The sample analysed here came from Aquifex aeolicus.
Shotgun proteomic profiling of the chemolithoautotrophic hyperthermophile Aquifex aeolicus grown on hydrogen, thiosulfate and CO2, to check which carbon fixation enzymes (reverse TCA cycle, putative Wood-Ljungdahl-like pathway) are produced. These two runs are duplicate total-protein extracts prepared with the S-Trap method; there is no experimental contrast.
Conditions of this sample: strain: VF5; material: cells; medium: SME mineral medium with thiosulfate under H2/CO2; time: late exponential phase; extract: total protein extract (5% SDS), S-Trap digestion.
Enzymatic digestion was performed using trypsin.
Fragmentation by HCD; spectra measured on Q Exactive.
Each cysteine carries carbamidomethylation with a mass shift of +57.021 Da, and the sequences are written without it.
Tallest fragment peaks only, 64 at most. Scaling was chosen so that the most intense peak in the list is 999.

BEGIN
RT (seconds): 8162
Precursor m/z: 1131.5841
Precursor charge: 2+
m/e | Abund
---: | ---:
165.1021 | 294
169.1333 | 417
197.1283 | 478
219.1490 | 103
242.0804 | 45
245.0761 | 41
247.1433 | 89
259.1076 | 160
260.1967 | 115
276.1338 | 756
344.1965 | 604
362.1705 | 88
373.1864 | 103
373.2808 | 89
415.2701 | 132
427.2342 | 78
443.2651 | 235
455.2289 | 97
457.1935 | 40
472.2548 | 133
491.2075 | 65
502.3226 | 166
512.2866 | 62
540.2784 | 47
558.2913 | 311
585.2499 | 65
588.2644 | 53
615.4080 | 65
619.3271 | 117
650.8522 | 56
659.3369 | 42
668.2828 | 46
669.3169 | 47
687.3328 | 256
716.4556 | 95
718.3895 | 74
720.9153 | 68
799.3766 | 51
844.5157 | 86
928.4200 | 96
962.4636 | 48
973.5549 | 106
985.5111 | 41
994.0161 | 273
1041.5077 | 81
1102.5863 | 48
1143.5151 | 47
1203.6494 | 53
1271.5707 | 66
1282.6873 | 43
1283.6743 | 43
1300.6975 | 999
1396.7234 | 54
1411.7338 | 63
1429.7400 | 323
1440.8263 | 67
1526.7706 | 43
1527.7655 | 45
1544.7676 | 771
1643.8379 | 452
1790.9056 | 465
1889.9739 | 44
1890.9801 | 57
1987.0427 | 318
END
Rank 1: FQPVFVDEPTEEQTIEILK - 99%
PTMs: none; Formula: C104H160N22O34; Theoretical neutral mass: 2261.1467 Da; Precursor error: +3.1 ppm; Bond coverage: 15 of 18; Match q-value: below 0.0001; Protein match: Chaperone protein ClpB (clpB, O67588); Location: 466-484; Precursor neutral mass: 2261.154 Da; Stretches of unproven order: F1-Q2, T10-E11, L18-K19
Peaks accounted for: 260.1967 = y2 | 373.2808 = y3 | 502.3226 = y4 | 615.4080 = y5 | 716.4556 = y6 | 844.5157 = y7 | 973.5549 = y8 | 1203.6494 = y10 | 1300.6975 = y11 | 650.8522 = y11^2+ | 1429.7400 = y12 | 1544.7676 = y13 | 1643.8379 = y14 | 1790.9056 = y15 | 1889.9739 = y16 | 1987.0427 = y17 | 994.0161 = y17^2+ | 276.1338 = b2 | 373.1864 = b3 | 472.2548 = b4 | 619.3271 = b5 | 718.3895 = b6 | 962.4636 = b8 | 1282.6873 = y11-18 | 1283.6743 = y11-17 | 1411.7338 = y12-18 | 1526.7706 = y13-18 | 985.5111 = y17-17^2+ | 259.1076 = b2-17 | 455.2289 = b4-17 | 1041.5077 = b9-18 | 169.1333 = internal-PV-28 | 197.1283 = internal-PV | 219.1490 = internal-VF-28 | 245.0761 = internal-DE | 247.1433 = internal-VF | 344.1965 = internal-PVF | 362.1705 = internal-FVD | 443.2651 = internal-PVFV | 457.1935 = internal-EPTE | 558.2913 = internal-PVFVD | 585.2499 = internal-PTEEQ | 687.3328 = internal-PVFVDE | 1527.7655 = y13-18 iso1 | 1890.9801 = y16 iso1